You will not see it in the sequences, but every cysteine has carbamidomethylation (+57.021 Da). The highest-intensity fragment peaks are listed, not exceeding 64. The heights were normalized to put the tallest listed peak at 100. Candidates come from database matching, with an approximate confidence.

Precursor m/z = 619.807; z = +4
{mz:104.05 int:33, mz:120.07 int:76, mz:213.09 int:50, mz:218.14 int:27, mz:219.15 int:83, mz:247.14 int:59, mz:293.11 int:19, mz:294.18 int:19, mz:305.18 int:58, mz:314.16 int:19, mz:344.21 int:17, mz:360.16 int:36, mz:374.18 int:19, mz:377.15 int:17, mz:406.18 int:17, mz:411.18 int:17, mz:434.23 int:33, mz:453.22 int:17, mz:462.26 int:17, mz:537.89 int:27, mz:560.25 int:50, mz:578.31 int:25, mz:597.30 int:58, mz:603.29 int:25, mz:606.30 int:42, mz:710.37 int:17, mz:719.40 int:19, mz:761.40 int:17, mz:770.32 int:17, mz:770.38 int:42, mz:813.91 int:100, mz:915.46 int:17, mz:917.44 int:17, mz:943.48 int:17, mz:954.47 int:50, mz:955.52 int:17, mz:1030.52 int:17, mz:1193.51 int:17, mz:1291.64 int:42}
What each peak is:
104.05	immonium M
213.09	int PD
218.14	y2
219.15	a2
247.14	b2
305.18	y3
360.16	int PDF
434.23	y4
453.22	int SHID
597.30	y5
710.37	y6
719.40	b6
761.40	y13-H2O++
770.38	y13++
813.91	y14++
954.47	y8
1291.64	y11
Best hit: FVIPDFMSFTSHIDELYESAK, probability 99%
Modified residues: none
Molecular formula: C115H166N24O35S
Calculated monoisotopic mass: 2475.1668 Da
Bond coverage: 11 of 20
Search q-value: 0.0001
Species: Homo sapiens
Measured neutral mass: 2475.199 Da

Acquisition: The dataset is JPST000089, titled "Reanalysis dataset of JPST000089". The sample material stems from Homo sapiens. Recorded for this sample: strain: TIG-120; material: dermal fibroblast cells. The proteins had been digested by trypsin. The peptides were measured on TripleTOF 5600.